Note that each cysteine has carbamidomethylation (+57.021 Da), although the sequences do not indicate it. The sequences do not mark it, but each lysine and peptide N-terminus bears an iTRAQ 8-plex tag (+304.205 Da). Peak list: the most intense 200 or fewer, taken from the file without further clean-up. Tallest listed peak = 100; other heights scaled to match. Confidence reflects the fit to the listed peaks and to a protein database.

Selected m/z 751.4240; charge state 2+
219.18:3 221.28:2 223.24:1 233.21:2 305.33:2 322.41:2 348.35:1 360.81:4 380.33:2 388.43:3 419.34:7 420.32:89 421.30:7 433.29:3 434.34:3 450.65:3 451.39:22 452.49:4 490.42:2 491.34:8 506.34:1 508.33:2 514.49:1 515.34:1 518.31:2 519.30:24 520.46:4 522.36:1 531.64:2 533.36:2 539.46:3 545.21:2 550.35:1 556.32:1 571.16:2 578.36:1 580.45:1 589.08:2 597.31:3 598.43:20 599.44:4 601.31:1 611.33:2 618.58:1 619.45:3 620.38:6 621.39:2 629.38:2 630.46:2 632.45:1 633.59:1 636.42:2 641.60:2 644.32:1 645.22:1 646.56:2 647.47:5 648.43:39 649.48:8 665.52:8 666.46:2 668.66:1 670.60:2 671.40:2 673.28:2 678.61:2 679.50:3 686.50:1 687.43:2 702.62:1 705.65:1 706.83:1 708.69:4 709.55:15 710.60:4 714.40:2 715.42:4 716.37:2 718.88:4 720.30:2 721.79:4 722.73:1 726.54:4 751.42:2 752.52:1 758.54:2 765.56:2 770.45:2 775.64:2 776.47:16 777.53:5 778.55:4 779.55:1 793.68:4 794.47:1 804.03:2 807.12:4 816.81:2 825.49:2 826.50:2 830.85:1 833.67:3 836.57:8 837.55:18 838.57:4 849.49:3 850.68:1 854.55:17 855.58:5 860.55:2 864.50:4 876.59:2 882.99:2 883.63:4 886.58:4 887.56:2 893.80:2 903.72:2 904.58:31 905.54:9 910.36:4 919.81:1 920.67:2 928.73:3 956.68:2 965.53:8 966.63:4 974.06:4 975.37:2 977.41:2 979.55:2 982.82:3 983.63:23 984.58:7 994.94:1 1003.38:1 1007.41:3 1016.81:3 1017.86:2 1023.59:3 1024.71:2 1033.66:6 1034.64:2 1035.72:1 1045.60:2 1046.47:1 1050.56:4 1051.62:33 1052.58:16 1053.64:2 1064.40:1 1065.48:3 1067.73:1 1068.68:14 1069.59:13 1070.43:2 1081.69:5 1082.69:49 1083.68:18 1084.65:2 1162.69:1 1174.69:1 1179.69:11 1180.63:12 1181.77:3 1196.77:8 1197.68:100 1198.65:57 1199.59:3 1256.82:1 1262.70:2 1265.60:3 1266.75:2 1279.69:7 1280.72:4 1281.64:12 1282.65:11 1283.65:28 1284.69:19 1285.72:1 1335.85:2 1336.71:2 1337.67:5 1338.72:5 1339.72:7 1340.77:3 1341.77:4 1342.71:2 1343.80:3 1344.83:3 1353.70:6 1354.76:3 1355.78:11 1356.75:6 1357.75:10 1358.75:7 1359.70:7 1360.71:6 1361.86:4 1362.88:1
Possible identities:
#1 DVEQQFK [almost certain]
Matched intensity: 43%
Backbone bonds with an ion: 6 of 6
Protein match: DNA replication licensing factor MCM6 (Mcm6, A0ABK0L4H1)
Position in protein: 214-220
Precursor neutral mass: 1500.833 Da
What each peak is:
420.32	b(1)
421.30	b(1) iso1
434.34	y(1)-NH3
451.39	y(1)
452.49	y(1) iso1
491.34	a(2)
519.30	b(2)
520.46	b(2) iso1
598.43	y(2)
599.44	y(2) iso1
620.38	a(3)
648.43	b(3)
649.48	b(3) iso1
709.55	y(3)-NH3
710.60	y(3)-NH3 iso1
726.54	y(3)
758.54	b(4)-H2O
776.47	b(4)
777.53	b(4) iso1
837.55	y(4)-NH3
838.57	y(4)-NH3 iso1
854.55	y(4)
855.58	y(4) iso1
886.58	b(5)-H2O
904.58	b(5)
905.54	b(5) iso1
965.53	y(5)-H2O
983.63	y(5)
984.58	y(5) iso1
1033.66	b(6)-H2O
1051.62	b(6)
1052.58	b(6) iso1
1082.69	y(6)
1083.68	y(6) iso1

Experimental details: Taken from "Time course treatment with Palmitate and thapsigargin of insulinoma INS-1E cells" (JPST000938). Organism(s): Rattus rattus. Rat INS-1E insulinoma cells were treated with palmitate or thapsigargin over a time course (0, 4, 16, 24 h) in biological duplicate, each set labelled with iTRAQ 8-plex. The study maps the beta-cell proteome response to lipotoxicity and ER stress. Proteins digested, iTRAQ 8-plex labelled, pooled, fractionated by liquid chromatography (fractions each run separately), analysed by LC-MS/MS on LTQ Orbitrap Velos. The sample: material: INS-1E insulinoma cells; strain: INS-1E. The digestion used trypsin. Acquired on LTQ Orbitrap Velos with CID. Fragment m/z values are accurate only to about 0.5.